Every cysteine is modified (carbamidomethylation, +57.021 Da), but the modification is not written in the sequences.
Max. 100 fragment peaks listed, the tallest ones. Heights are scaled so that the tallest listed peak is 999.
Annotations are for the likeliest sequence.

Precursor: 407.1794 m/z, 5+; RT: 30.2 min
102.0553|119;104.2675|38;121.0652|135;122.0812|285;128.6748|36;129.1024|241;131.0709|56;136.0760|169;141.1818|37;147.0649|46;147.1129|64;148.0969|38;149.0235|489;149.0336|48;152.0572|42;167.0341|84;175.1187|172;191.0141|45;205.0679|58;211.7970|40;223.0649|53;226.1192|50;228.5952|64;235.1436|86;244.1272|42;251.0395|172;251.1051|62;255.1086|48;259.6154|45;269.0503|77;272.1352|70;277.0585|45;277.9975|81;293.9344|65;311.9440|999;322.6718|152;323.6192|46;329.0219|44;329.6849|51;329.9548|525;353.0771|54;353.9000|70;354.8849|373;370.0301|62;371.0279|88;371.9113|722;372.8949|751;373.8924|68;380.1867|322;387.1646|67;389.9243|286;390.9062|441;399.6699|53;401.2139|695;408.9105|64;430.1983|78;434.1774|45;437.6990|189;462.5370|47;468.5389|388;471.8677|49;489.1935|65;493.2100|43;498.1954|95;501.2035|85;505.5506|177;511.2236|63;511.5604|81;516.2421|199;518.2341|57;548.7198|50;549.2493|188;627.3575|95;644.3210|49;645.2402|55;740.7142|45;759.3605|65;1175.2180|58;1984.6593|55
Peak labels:
ion	m/z
y1 +R	175.1187
y3 +PE	401.2139
y4 +D	516.2421
y5^2 +K	322.6718
y6 +D	759.3605
y6^2	380.1867
y7^2 +N[Deamidated]	437.6990
y10^3 +REE	430.1983
y11^3 +D	468.5389
y12^3 +Q	511.2236
y13^3 +N	549.2493
b2 +DR	272.1352
b3 +D	387.1646
b4 +N	501.2035
b4^2	251.1051
y8-18^2	493.2100
b2-17	255.1086
imm(E)	102.0553
y12^3 iso1	511.5604
Assignment: DRDNQDREEN[Deamidated]DKDPER
Conf.: 95%
Modified residues: deamidation on N10; Elemental formula: C77H122N28O37; Theoretical neutral mass: 2030.8526 Da; Protein's organism: Homo sapiens; Neutral mass: 2030.861 Da; Order not fixed by the main ion series: D1-R2, R7-E9, P14-E15

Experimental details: The sample derives from Homo sapiens. The sample: material: FFPE prostate tissue; extract: whole cell protein extract; method: super-SILAC spike-in, SAX fractionation, Q Exactive. Cleaved with trypsin. The fragmentation method was HCD.